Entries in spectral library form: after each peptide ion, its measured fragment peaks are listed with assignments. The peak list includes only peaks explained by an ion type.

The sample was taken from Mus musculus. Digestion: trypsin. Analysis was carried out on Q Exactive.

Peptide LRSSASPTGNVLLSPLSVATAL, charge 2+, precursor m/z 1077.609
280.1658; I=3 internal LSP-H2O
298.1765; I=2 internal LSP
468.2821; I=1 internal PLSVA
515.2951; I=1 b5
526.7745; I=1 b11-H2O++
535.7842; I=6 b11++
569.3262; I=2 internal PLSVAT
582.3253; I=1 internal PTGNVL
592.3268; I=4 b12++
602.3267; I=4 b6
640.3616; I=2 b13-NH3++
648.8703; I=3 b13++
683.3780; I=5 b14-H2O++
692.3828; I=6 b14++
731.9045; I=2 b15-H2O++
740.9120; I=4 b15++
753.4534; I=2 y8-H2O
771.4642; I=2 y8
797.4537; I=3 b16++
800.4227; I=2 b8
831.9636; I=4 b17-H2O++
881.4978; I=2 b18-H2O++
943.4991; I=1 a10
971.4918; I=9 b10
1042.5646; I=13 a11
1053.5336; I=2 b11-NH3
1070.5614; I=19 b11
1155.6490; I=11 a12
1183.6455; I=32 b12
1268.7328; I=30 a13
1279.7059; I=3 b13-NH3
1296.7288; I=67 b13
1355.7657; I=31 a14
1365.7499; I=27 b14-H2O
1383.7610; I=100 b14
1565.9019; I=20 a16
1593.8964; I=19 b16
1652.9413; I=6 a17
1662.9176; I=9 b17-H2O
1680.9305; I=14 b17
1752.0011; I=25 a18
1780.0042; I=13 b18
1823.0343; I=10 a19
1851.0348; I=11 b19
How sure: firm, 99%

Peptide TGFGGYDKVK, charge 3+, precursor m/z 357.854
84.0820; I=6 Imm-K-NH3
120.0809; I=28 Imm-F
129.1023; I=21 y1-H2O
130.0858; I=4 y1-NH3
131.0818; I=5 a2
136.0757; I=8 Imm-Y
141.0671; I=2 b2-H2O
147.1127; I=5 y1
228.1706; I=2 y2-H2O
246.1804; I=4 y2
262.1188; I=2 internal GFG
278.1137; I=1 internal GGY
326.6863; I=4 y5++
343.1972; I=4 internal DKV
355.1972; I=8 y6++
374.2747; I=10 y3
383.7082; I=14 y7++
393.1406; I=11 internal GGYD
407.1911; I=1 internal YDK
457.2403; I=4 y8++
464.2126; I=3 internal GYDK
472.2722; I=2 y4-NH3
489.3022; I=20 y4
652.3615; I=10 y5
709.3851; I=25 y6
748.4047; I=4 y7-H2O
766.4071; I=100 y7
How sure: firm, 99%

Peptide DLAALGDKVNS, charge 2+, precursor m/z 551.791
84.0819; I=18 Imm-K-NH3
86.0965; I=28 Imm-L/I
201.1236; I=87 a2
202.0826; I=7 y2-H2O
229.1184; I=66 b2
282.1449; I=6 b3-H2O
286.1400; I=11 internal LGD
300.1553; I=83 b3
343.1969; I=6 a4
371.1924; I=40 b4
400.2192; I=44 internal GDKV
414.2342; I=20 internal LGDK
447.2551; I=12 y4
484.2774; I=16 b5
485.2690; I=11 y10-H2O++
562.2773; I=17 y5
601.2858; I=11 y6-H2O
602.2783; I=20 y6-NH3
619.3034; I=100 y6
714.3638; I=11 y7-H2O
715.3594; I=22 y7-NH3
732.3848; I=62 y7
803.4152; I=38 y8
874.4561; I=17 y9
How sure: firm, 99%